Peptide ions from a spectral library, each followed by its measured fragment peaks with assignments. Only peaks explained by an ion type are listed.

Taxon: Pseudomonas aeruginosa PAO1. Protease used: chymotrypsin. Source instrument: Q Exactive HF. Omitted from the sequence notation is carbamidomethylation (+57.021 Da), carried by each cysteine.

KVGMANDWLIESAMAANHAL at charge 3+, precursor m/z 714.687
m/z = 102.055, h = 13, id = E immonium
m/z = 104.053, h = 25, id = M immonium
m/z = 110.071, h = 52, id = H immonium
m/z = 132.102, h = 43, id = y(1)
m/z = 159.091, h = 100, id = W immonium
m/z = 185.128, h = 16, id = y(2)-H2O
m/z = 323.145, h = 28, id = int. ANH
m/z = 340.197, h = 31, id = y(3)
m/z = 394.183, h = 23, id = int. AANH
m/z = 451.709, h = 16, id = b(8)++
m/z = 508.251, h = 11, id = b(9)++
m/z = 525.279, h = 14, id = y(5)
m/z = 596.311, h = 21, id = y(6)
m/z = 716.332, h = 41, id = b(7)
m/z = 727.349, h = 21, id = y(7)
m/z = 885.410, h = 21, id = y(9)
m/z = 902.413, h = 34, id = b(8)
m/z = 1015.493, h = 50, id = b(9)
m/z = 1128.566, h = 14, id = b(10)
Estimated confidence: 99%

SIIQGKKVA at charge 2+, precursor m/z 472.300
m/z = 101.071, h = 2, id = Q immonium
m/z = 173.128, h = 100, id = a(2)
m/z = 186.087, h = 2, id = int. QG
m/z = 186.124, h = 11, id = int. GK
m/z = 189.124, h = 2, id = y(2)
m/z = 201.123, h = 27, id = b(2)
m/z = 242.150, h = 12, id = int. IQ
m/z = 257.197, h = 3, id = int. KK
m/z = 299.171, h = 3, id = int. IQG
m/z = 314.182, h = 2, id = int. QGK
m/z = 314.218, h = 7, id = int. GKK
m/z = 317.218, h = 6, id = y(3)
m/z = 356.265, h = 1, id = int. KKV
m/z = 413.287, h = 8, id = int. GKKV
m/z = 427.266, h = 2, id = int. IQGK
m/z = 442.276, h = 3, id = int. QGKK
m/z = 445.312, h = 1, id = y(4)
m/z = 502.335, h = 9, id = y(5)
m/z = 613.370, h = 11, id = y(6)-NH3
m/z = 630.393, h = 3, id = y(6)
m/z = 743.481, h = 12, id = y(7)
Estimated confidence: 99%

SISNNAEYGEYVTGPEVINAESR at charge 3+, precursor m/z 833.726
m/z = 102.055, h = 11, id = E immonium
m/z = 127.087, h = 10, id = int. GP-CO
m/z = 136.076, h = 100, id = Y immonium
m/z = 155.081, h = 10, id = int. GP
m/z = 158.092, h = 5, id = y(1)-NH3
m/z = 159.076, h = 5, id = int. TG
m/z = 173.128, h = 39, id = a(2)
m/z = 175.119, h = 7, id = y(1)
m/z = 183.112, h = 5, id = b(2)-H2O
m/z = 187.071, h = 12, id = int. GE
m/z = 199.107, h = 10, id = int. PE-CO
m/z = 201.123, h = 17, id = b(2)
m/z = 202.082, h = 8, id = int. SN
m/z = 227.101, h = 27, id = int. PE
m/z = 256.128, h = 5, id = int. TGP
m/z = 262.150, h = 24, id = y(2)
m/z = 284.123, h = 19, id = int. GPE
m/z = 293.113, h = 6, id = int. EY
m/z = 326.172, h = 14, id = int. PEV
m/z = 350.134, h = 13, id = int. EYG
m/z = 355.197, h = 7, id = int. VTGP
m/z = 383.192, h = 5, id = int. GPEV
m/z = 387.162, h = 6, id = int. SNNA
m/z = 462.228, h = 14, id = y(4)
m/z = 507.761, h = 8, id = y(9)++
m/z = 559.245, h = 8, id = y(5)-NH3
m/z = 576.274, h = 39, id = y(5)
m/z = 689.357, h = 59, id = y(6)
m/z = 788.425, h = 37, id = y(7)
m/z = 917.456, h = 11, id = y(8)
m/z = 1014.517, h = 69, id = y(9)
m/z = 1065.445, h = 7, id = b(10)
m/z = 1071.542, h = 31, id = y(10)
m/z = 1172.588, h = 60, id = y(11)
m/z = 1271.644, h = 6, id = y(12)
Estimated confidence: 99%

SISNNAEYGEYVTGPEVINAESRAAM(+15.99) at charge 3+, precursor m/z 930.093
m/z = 102.055, h = 8, id = E immonium
m/z = 127.087, h = 16, id = int. GP-CO
m/z = 136.076, h = 69, id = Y immonium
m/z = 155.081, h = 27, id = int. GP
m/z = 166.053, h = 47, id = y(1)
m/z = 173.093, h = 10, id = y(2)-CH4SO
m/z = 173.128, h = 48, id = a(2)
m/z = 187.071, h = 14, id = int. GE
m/z = 199.108, h = 17, id = int. PE-CO
m/z = 201.123, h = 20, id = b(2)
m/z = 202.082, h = 11, id = int. SN
m/z = 227.102, h = 63, id = int. PE
m/z = 228.134, h = 8, id = int. IN
m/z = 237.090, h = 14, id = y(2)
m/z = 256.129, h = 10, id = int. TGP
m/z = 284.124, h = 33, id = int. GPE
m/z = 326.171, h = 34, id = int. PEV
m/z = 350.134, h = 31, id = int. EYG
m/z = 355.197, h = 12, id = int. VTGP
m/z = 383.193, h = 14, id = int. GPEV
m/z = 385.172, h = 21, id = b(4)-NH3
m/z = 387.162, h = 10, id = int. SNNA
m/z = 487.262, h = 22, id = y(5)-CH4SO
m/z = 551.262, h = 28, id = y(5)
m/z = 569.268, h = 11, id = b(6)-H2O
m/z = 570.254, h = 13, id = b(6)-NH3
m/z = 587.278, h = 9, id = b(6)
m/z = 616.303, h = 11, id = y(6)-CH4SO
m/z = 680.300, h = 32, id = y(6)
m/z = 687.343, h = 16, id = y(7)-CH4SO
m/z = 751.342, h = 40, id = y(7)
m/z = 801.380, h = 70, id = y(8)-CH4SO
m/z = 848.348, h = 14, id = y(8)-NH3
m/z = 865.381, h = 100, id = y(8)
m/z = 914.469, h = 52, id = y(9)-CH4SO
m/z = 978.462, h = 71, id = y(9)
m/z = 1013.542, h = 8, id = y(10)-CH4SO
m/z = 1048.423, h = 8, id = b(10)-NH3
m/z = 1077.535, h = 19, id = y(10)
m/z = 1211.481, h = 6, id = b(11)-NH3
m/z = 1296.650, h = 17, id = y(13)-CH4SO
m/z = 1297.643, h = 20, id = y(13)-CH4SO isotope
m/z = 1303.627, h = 20, id = y(12)
m/z = 1360.654, h = 21, id = y(13)
m/z = 1461.679, h = 25, id = y(14)
Estimated confidence: 99%